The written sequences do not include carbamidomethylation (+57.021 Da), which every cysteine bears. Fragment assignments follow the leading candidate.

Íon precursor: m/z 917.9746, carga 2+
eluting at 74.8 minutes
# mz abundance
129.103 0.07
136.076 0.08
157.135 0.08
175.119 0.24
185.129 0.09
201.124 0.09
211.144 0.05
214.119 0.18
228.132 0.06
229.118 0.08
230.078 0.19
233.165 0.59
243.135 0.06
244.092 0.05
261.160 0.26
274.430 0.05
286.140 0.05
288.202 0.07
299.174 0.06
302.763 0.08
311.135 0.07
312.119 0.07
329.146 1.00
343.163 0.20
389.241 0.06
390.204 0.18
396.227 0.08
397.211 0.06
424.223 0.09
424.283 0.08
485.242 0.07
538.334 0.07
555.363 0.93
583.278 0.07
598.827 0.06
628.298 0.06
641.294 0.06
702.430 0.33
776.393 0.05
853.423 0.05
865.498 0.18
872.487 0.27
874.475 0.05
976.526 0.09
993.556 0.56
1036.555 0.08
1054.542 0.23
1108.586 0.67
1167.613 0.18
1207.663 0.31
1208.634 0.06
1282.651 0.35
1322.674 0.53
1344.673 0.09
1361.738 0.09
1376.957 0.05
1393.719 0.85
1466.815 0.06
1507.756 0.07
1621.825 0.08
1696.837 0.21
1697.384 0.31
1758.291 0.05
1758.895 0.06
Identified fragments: 136.08 imm. Y, 157.14 IA-CO internal, 175.12 y_1, 185.13 IA internal, 201.12 DI-CO internal, 214.12 b_2, 229.12 DI internal, 230.08 ND internal, 244.09 DQ internal, 286.14 ADV internal, 288.20 y_2, 311.14 b_3-H2O, 312.12 b_3-NH3, 329.15 b_3, 343.16 NDI internal, 424.22 b_4-H2O, 538.33 y_5-NH3, 555.36 y_5, 628.30 b_6, 702.43 y_6, 865.50 y_7, 976.53 y_8-NH3, 993.56 y_8, 1108.59 y_9, 1207.66 y_10, 1322.67 y_11, 1393.72 y_12, 1621.83 y_14
Possible identities:
* VNDIADVDQYFPGLLR, very high, 99%
Modifications: none | Theoretical neutral mass: 1833.9261 Da | Precursor mass error: +4.6 ppm | Cleavages seen: 12 of 15 | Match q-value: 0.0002 | Residues the ladder does not order: V1-N2, P12-L14

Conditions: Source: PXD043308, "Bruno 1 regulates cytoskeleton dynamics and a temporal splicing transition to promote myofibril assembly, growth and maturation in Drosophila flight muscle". The sample was prepared from Drosophila melanogaster. Sample conditions: material: flight muscle. Proteins were subjected to digestion with trypsin. How were the spectra acquired? On Q Exactive HF, using HCD.